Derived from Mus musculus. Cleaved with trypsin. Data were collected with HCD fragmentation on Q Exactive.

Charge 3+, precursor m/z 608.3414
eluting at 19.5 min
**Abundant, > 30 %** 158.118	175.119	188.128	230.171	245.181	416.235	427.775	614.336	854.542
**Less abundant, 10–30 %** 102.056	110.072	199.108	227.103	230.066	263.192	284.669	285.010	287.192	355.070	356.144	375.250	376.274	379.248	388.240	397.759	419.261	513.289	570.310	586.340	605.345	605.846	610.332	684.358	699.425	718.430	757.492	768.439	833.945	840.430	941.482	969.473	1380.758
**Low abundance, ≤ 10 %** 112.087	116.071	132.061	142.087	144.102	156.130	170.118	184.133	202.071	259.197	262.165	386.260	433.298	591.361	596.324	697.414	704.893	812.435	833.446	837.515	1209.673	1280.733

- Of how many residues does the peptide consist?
  Length: 12 residues.

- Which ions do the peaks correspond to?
  y1 (175.119), y4 (757.492), y4 2+ (379.248), y5 (854.542), y5 2+ (427.775), y8 (1209.673), y8 2+ (605.345), b1 (287.192), b2 (416.235), b3 (513.289), b4 (614.336), b6 (840.430), b7 (969.473), y5-NH3 (837.515), y5-NH3 2+ (419.261), b4-H2O (596.324), a1 (259.197), a2 (388.240), a4 (586.340), a6 (812.435), a7 (941.482), PEE internal (356.144), immonium E (102.056), immonium R-NH3 (112.087), tag ion (230.171), y8 2+ M+1 (605.846)

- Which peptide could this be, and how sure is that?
  (+229.16)-GEPTPEEPPK(+229.16)QR, 99%

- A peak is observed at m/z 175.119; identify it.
  At m/z 175.119: y1, corresponding to the last residue (R), charge 1+.

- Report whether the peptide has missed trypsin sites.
  1 skipped, after K10.

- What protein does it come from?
  Tumor necrosis factor alpha-induced protein 3 (Tnfaip3, Q60769), residues 735 to 746.